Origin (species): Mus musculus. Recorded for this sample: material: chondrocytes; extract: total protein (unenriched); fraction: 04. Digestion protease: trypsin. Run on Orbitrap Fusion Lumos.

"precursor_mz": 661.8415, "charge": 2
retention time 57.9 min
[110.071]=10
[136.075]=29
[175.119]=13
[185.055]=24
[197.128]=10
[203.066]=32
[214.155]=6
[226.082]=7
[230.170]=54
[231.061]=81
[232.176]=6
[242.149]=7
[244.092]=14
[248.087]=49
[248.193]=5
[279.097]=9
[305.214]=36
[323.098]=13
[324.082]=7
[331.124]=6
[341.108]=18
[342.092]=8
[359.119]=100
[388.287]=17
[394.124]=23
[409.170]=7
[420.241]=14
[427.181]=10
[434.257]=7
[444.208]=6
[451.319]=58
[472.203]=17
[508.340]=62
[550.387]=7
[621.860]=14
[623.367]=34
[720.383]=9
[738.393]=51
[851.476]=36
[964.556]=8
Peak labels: 359.119 b3, 231.061 b2, 508.340 y2, 451.319 y1, 738.393 y4, 305.214 whole tag, 851.476 y5, 623.367 y3, 203.066 a2, 341.108 b3-H2O, 472.203 b4, 244.092 internal DQ, 720.383 y4-H2O, 342.092 b3-NH3, 964.556 y6, 242.149 internal QL, 444.208 a4, 214.155 internal QL-CO, 331.124 a3
Possible identities:
- DDQLLDDGK(+304.21) (99%)
Formula: C49[13C]7H92N12[15N]2O22; Monoisotopic mass: 1321.6686 Da; Mass error: -0.1 ppm; Cleavages seen: 7 of 8; Protein: Elongin-B (Elob, P62869); Position in protein: 47-55; Neutral mass: 1321.668 Da